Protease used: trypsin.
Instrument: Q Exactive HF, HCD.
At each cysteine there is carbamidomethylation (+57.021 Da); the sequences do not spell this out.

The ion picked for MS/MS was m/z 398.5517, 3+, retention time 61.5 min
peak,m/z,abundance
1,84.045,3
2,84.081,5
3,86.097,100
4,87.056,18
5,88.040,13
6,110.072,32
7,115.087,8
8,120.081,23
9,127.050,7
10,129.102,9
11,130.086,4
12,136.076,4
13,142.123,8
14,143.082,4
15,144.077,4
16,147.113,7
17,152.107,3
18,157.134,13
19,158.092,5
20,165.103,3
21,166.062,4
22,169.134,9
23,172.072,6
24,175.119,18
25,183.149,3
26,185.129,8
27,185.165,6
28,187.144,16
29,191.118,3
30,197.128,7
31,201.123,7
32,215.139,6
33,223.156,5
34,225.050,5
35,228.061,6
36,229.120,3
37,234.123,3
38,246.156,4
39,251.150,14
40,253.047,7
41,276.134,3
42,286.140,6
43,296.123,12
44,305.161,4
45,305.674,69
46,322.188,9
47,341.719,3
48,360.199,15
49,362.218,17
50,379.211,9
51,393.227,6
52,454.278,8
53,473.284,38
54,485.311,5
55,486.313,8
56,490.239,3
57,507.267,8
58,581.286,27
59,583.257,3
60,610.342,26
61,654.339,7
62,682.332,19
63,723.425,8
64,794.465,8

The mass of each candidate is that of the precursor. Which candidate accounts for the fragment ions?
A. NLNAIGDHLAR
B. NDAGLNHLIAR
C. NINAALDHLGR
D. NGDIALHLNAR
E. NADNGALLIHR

Final answer: D, NGDIALHLNAR.

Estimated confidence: 0.99
Assignments:
* 86.097 = imm. L/I
* 87.056 = a1
* 88.040 = imm. D
* 110.072 = imm. H
* 144.077 = a2
* 157.134 = internal-IA-CO
* 158.092 = y1-NH3
* 172.072 = b2
* 175.119 = y1
* 185.129 = internal-IA
* 201.123 = internal-DI-CO
* 223.156 = internal-LH-CO
* 229.120 = internal-DI
* 246.156 = y2
* 251.150 = internal-LH
* 286.140 = internal-GDI
* 305.674 = y5++
* 322.188 = internal-ALH
* 360.199 = y3
* 362.218 = y6++
* 454.278 = y8++
* 473.284 = y4
* 610.342 = y5
* 723.425 = y6
* 794.465 = y7